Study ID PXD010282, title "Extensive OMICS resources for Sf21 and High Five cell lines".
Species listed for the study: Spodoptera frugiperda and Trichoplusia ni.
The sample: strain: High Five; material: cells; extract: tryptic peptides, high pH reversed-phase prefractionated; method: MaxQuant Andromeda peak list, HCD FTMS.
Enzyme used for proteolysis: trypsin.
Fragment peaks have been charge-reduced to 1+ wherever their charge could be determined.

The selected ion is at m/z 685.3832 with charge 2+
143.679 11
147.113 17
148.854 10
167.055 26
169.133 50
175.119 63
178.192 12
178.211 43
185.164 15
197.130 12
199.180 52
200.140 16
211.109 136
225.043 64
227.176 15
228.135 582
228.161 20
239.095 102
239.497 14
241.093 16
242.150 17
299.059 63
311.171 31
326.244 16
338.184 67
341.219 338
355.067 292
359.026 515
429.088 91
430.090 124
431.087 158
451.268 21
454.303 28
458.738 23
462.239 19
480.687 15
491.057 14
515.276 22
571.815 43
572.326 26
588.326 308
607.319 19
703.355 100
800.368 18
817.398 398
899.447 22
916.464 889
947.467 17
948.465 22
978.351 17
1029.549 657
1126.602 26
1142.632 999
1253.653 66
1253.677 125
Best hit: VQLIVNDHLYR
Assignment confidence: 99%
Mods: none | Theoretical neutral mass: 1368.7514 Da | Precursor mass error: +0.3 ppm | Cleavages seen: 9 of 10 | From protein: 1,4-alpha-glucan branching enzyme (LOC113508887, A0A7E5X3P3) | Species: Trichoplusia ni
Assigned peaks: y1 = 175.119 | y2 = 338.184 | y3 = 451.268 | y4 = 588.326 | y5 = 703.355 | y6 = 817.398 | y7 = 916.464 | y7 2+ = 458.738 | y8 = 1029.549 | y8 2+ = 515.276 | y9 = 1142.632 | y9 2+ = 571.815 | b2 = 228.135 | b3 = 341.219 | b4 = 454.303 | y6-NH3 = 800.368 | y7-NH3 = 899.447 | y10-NH3 = 1253.653 | b2-NH3 = 211.109 | a2 = 200.140 | int LI-CO = 199.180 | int LI = 227.176 | int QL = 242.150 | int LIV = 326.244